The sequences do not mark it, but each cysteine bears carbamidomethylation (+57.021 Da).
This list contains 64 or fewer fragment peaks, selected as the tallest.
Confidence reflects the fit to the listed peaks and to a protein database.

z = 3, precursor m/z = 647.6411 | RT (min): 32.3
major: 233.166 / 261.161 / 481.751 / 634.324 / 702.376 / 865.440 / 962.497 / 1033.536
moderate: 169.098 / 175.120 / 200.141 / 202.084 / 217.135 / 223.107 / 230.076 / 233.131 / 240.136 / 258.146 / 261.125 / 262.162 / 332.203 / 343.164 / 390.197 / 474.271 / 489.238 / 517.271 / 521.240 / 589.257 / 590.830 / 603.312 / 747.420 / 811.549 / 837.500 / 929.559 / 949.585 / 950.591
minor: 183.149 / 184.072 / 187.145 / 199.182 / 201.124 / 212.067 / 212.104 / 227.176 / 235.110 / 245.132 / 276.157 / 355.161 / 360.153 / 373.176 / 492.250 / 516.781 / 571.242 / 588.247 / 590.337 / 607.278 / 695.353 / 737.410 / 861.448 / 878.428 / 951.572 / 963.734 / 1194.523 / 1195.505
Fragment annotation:
276.157	y2 +EK
390.197	y3 +N
521.240	y4 +M
261.125	y4^2
634.324	y5 +L
747.420	y6 +I
861.448	y7 +N
258.146	b2 +EK
373.176	b3 +D
607.278	b5 +FS
1194.523	b10
240.136	b2-H2O
355.161	b3-H2O
589.257	b5-H2O
ID: EKDFSPFDNNILMNEK 0.99
Modified residues: none | Molecular formula: C85H129N21O29S | Calculated mass: 1939.8986 Da | Cleavages seen: 9 of 15 | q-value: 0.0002 | Measured neutral mass: 1939.901 Da | Order not shown by the fragments: E1-K2, F4-S5, P6-N9, E15-K16
Further peaks fit a co-eluting peptide: FLAPYVEGIER (2+), giving y1 175.120, b2 261.161, y4 474.271, y5 603.312, y8 962.497, y9 1033.536

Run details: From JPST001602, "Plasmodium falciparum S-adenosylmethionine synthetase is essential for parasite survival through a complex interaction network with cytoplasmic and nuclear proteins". Sample details: organism: Plasmodium falciparum; strain: NF54; extract: streptavidin pull-down of biotinylated proteins; method: nanoLC-MS/MS Orbitrap Exploris 480 DDA positive mode. The peptides result from digestion with trypsin. Fragmentation was carried out by HCD.